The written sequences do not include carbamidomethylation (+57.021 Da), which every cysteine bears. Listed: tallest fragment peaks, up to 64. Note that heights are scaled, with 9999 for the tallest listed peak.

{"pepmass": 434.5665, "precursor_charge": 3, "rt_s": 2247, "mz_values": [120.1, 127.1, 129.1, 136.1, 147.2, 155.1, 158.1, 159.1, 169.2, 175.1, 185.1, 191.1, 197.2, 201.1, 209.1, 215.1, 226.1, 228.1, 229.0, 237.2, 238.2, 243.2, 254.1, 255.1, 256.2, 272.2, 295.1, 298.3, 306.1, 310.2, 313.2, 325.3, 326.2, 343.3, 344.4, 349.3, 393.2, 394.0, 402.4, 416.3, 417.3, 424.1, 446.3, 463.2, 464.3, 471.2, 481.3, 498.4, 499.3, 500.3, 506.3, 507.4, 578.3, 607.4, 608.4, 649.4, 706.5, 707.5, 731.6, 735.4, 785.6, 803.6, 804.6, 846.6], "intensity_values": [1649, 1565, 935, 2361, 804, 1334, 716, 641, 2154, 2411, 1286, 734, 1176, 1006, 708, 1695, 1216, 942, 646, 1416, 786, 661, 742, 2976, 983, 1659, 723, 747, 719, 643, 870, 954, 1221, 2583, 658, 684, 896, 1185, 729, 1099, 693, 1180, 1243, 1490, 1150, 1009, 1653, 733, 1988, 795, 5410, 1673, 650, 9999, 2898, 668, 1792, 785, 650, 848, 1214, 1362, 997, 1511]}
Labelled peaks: 175.1 y1 | 272.2 y2 | 343.3 y3 | 506.3 y4 | 607.4 y5 | 706.5 y6 | 803.6 y7 | 402.4 y7++ | 155.1 b2 | 226.1 b3 | 313.2 b4 | 499.3 b6 | 158.1 y1-NH3 | 255.1 y2-NH3 | 326.2 y3-NH3 | 295.1 b4-H2O | 481.3 b6-H2O | 578.3 b7-H2O | 127.1 a2 | 136.1 immonium Y | 500.3 b6 13C | 507.4 y4 13C | 608.4 y5 13C | 707.5 y6 13C
Candidates:
1. GPASSVPVTYAPR (prob. 99%)
Calculated monoisotopic mass: 1300.6776 Da | Precursor error: +0.1 ppm | Intensity explained: 55%

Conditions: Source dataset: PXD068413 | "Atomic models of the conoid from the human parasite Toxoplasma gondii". This one is from Toxoplasma gondii. Digestion was done with trypsin. Instrument | Orbitrap Eclipse. Fragment m/z values are accurate only to about 0.5.